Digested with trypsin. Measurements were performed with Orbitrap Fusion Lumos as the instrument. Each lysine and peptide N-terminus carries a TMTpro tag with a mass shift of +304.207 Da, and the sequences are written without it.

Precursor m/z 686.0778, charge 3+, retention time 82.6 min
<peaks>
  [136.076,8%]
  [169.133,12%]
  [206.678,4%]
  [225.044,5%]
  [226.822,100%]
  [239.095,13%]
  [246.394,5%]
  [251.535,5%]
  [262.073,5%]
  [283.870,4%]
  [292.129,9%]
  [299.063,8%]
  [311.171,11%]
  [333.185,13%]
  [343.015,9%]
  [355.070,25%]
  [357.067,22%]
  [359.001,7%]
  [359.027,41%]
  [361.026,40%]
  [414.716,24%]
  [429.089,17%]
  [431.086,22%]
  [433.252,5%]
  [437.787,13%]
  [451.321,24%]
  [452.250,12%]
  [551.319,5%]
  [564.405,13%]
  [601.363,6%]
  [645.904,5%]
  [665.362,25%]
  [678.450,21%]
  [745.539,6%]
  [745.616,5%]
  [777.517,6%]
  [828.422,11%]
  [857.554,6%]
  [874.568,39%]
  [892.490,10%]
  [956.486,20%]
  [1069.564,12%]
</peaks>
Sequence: M(ox)VNYQLIPVNLK, probability 0.99
Mods: oxidation on M1; Precursor error: +3.3 ppm; Cleavages seen: 11 of 11; Order taken from the database: none
Matched peaks: [(136.076, "immonium Y"), (311.171, "int. PVN"), (437.787, "y5^2"), (451.321, "y1"), (452.250, "b1"), (551.319, "b2"), (564.405, "y2"), (601.363, "b3-64"), (665.362, "b3"), (678.450, "y3"), (777.517, "y4"), (828.422, "b4"), (874.568, "y5"), (892.490, "b5-64"), (956.486, "b5"), (1069.564, "b6")]